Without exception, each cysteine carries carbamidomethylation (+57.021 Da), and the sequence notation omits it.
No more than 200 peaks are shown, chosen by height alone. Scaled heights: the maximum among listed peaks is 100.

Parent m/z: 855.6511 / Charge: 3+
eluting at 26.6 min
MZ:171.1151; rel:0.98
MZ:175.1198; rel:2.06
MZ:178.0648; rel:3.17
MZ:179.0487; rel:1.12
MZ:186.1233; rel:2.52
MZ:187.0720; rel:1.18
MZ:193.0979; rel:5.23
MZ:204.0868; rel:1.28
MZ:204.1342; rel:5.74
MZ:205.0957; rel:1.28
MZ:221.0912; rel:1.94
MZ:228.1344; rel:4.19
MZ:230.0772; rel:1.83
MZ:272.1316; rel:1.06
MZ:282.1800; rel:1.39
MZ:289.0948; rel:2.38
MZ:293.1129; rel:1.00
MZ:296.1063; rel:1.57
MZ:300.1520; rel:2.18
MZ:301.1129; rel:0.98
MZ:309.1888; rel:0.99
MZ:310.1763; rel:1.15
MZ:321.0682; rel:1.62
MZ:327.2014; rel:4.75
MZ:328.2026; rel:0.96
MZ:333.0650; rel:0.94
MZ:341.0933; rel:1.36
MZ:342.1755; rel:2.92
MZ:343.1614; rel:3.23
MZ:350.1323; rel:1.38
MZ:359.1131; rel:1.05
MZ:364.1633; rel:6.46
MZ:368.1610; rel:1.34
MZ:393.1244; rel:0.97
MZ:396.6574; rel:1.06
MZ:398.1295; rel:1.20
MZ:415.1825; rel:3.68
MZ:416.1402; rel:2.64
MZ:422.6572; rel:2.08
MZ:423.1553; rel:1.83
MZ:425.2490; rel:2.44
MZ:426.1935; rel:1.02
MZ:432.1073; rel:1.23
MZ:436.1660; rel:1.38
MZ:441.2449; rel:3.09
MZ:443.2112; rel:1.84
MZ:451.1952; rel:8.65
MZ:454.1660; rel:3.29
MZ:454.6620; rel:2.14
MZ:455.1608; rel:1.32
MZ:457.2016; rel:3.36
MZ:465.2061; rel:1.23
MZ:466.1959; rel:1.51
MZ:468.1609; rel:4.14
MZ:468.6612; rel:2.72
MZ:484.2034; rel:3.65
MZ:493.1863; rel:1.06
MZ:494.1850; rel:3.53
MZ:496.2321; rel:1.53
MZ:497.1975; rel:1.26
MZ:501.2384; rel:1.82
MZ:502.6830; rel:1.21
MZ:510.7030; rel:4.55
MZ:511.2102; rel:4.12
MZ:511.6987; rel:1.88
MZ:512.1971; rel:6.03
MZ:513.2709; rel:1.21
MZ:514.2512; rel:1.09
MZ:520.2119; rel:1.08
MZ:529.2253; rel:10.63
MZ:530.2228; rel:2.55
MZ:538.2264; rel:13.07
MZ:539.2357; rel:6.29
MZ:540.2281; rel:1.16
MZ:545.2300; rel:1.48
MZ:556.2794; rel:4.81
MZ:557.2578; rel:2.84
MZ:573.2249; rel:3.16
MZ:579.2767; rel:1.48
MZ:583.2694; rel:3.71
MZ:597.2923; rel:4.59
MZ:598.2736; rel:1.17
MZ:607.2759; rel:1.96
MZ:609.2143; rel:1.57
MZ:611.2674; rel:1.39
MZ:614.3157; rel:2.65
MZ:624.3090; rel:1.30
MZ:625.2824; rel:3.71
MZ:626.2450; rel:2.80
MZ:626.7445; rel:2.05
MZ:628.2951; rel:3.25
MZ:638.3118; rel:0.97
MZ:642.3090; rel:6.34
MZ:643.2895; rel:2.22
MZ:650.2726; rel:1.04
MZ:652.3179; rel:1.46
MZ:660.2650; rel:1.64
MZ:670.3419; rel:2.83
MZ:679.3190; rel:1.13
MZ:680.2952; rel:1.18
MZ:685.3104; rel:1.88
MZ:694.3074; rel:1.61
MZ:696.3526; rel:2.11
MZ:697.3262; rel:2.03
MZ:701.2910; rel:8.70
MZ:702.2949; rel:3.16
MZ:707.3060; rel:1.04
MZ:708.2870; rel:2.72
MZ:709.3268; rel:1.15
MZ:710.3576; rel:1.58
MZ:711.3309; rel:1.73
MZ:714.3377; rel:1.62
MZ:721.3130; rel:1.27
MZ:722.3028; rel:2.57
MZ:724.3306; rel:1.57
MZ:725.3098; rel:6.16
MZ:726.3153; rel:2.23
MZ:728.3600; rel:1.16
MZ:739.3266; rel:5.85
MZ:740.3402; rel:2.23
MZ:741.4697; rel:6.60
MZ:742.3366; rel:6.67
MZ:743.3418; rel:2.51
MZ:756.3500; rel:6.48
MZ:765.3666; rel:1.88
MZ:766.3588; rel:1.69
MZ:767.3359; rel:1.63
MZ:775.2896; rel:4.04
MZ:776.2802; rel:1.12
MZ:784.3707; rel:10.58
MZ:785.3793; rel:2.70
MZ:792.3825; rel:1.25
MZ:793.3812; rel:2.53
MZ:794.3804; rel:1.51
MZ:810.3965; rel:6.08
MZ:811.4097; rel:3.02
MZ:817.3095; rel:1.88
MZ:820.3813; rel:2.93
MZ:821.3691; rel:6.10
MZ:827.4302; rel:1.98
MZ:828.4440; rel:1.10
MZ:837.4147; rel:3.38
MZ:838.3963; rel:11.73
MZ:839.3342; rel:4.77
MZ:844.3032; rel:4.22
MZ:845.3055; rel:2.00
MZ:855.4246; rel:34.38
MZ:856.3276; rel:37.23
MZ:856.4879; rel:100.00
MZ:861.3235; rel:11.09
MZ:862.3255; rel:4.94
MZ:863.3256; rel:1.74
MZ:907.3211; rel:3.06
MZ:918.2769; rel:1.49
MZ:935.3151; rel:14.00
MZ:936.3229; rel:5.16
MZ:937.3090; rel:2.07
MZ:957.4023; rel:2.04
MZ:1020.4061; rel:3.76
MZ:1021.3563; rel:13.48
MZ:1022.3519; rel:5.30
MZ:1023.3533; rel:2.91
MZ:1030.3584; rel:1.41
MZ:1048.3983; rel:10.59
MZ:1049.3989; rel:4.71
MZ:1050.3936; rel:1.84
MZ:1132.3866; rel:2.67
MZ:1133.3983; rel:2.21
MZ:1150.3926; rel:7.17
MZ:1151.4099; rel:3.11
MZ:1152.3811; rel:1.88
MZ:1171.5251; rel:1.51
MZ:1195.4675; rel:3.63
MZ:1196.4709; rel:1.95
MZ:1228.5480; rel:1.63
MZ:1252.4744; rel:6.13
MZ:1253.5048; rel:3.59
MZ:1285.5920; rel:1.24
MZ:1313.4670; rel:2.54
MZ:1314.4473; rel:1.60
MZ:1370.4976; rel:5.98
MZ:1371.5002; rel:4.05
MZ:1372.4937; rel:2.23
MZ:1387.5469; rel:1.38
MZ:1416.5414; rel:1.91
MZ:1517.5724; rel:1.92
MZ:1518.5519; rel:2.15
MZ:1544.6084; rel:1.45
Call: CQFHSDCIFGYECCYSSCGK
Assignment confidence: confident, 99%
PTMs: only the fixed ones | Formula: C106H149N29O36S5 | Calculated mass: 2563.9324 Da | Precursor mass error: -0.3 ppm | Share of listed intensity explained: 29% | Neutral mass: 2563.931 Da
Fragment matches:
- y(2)-H2O, 186.1233
- y(2), 204.1342
- b(2), 289.0948
- int GYE, 350.1323
- y(3), 364.1633
- int FGY, 368.1610
- y(7)-NH3²⁺, 422.6572
- y(7)-NH3²⁺ 13C, 423.1553
- b(3), 436.1660
- y(4), 451.1952
- b(7)²⁺, 468.1609
- b(7)²⁺ 13C, 468.6612
- y(5)-H2O, 520.2119
- y(5), 538.2264
- a(4), 545.2300
- b(4), 573.2249
- b(5), 660.2650
- y(6), 701.2910
- y(6) 13C, 702.2949
- b(11)²⁺, 708.2870
- b(6), 775.2896
- y(7)-NH3, 844.3032
- y(7)-NH3 13C, 845.3055
- y(7), 861.3235
- y(7) 13C, 862.3255
- y(7) 13C2, 863.3256
- a(7), 907.3211
- b(7)-NH3, 918.2769
- b(7), 935.3151
- b(7) 13C, 936.3229
- a(8), 1020.4061
- y(8), 1021.3563
- y(8) 13C, 1022.3519
- y(8) 13C2, 1023.3533
- b(8), 1048.3983
- b(8) 13C, 1049.3989
- b(8) 13C2, 1050.3936
- y(9)-H2O, 1132.3866
- y(9)-H2O 13C, 1133.3983
- y(9), 1150.3926
- b(9), 1195.4675
- b(9) 13C, 1196.4709
- b(10), 1252.4744
- y(10), 1313.4670
- y(11), 1370.4976
- y(11) 13C, 1371.5002
- y(11) 13C2, 1372.4937
- y(12), 1517.5724
- b(12), 1544.6084

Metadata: The sample analysed here came from Mustela nigripes. Recorded for this sample: material: semen (pooled by diet group); method: C18 nanoLC 60 min, Orbitrap Exploris 480, data-dependent acquisition. Cleavage enzyme: trypsin.